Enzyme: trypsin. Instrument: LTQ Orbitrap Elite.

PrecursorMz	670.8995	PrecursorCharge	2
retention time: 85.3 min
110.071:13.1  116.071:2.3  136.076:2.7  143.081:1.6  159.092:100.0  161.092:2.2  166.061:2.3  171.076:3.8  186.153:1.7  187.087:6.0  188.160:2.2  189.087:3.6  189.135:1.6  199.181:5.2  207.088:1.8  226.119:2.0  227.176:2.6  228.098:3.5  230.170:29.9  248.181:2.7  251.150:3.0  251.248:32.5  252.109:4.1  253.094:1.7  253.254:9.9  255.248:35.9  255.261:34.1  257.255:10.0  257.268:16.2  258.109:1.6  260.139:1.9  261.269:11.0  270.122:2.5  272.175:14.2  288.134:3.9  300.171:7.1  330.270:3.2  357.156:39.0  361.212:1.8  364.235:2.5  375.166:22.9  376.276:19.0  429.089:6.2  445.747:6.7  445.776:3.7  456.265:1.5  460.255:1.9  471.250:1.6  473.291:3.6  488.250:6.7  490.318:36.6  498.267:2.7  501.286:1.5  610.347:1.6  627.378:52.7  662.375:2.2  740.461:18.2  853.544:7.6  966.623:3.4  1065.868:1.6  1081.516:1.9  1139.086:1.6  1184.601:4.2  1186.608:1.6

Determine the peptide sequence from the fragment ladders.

The precursor is at m/z 670.8995, its charge is 2+, and its neutral mass is 1339.784 Da.

y ladder, read from the C-terminal end, beginning with water plus a proton (19.018):
y1 376.276: +357.258 = K(+229.16)
y2 490.318: +114.042 = N
y3 627.378: +137.060 = H
y4 740.461: +113.083 = L/I
y5 853.544: +113.083 = L/I
y6 966.623: +113.079 = L/I
Remaining mass between the last y ion and MH+: 374.17 = an unread stretch

From a start of one proton (1.007), the b ions read from the N-terminal end:
b2 189.087: +188.080 = a gap, perhaps G + M, or S + T
b3 375.166: +186.079 = W
b4 488.250: +113.084 = L/I

Sequence with mass gaps: [188.080]WLLLHNK[TMT6plex]. L is written for L/I.

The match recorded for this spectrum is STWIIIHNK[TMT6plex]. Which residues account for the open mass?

The gap of 188.080 is ST, calculated 188.080.
The whole peptide comes to 1339.782 Da, against 1339.784 measured.

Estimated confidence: confident
Interpreted peaks: immonium H (110.071); immonium W (159.092); a2 (161.092); b2-H2O (171.076); b2 (189.087); internal II-CO (199.181); internal II (227.176); tag ion (230.170); internal IH (251.150); internal HN (252.109); internal TW-CO (260.139); internal TW-H2O (270.122); internal WI-CO (272.175); internal TW (288.134); internal WI (300.171); b3-H2O (357.156); internal IIH (364.235); b3 (375.166); y1 (376.276); a4 (460.255); y2-NH3 (473.291); b4 (488.250); y2 (490.318); y3-NH3 (610.347); y3 (627.378); y4 (740.461); y5 (853.544); y6 (966.623)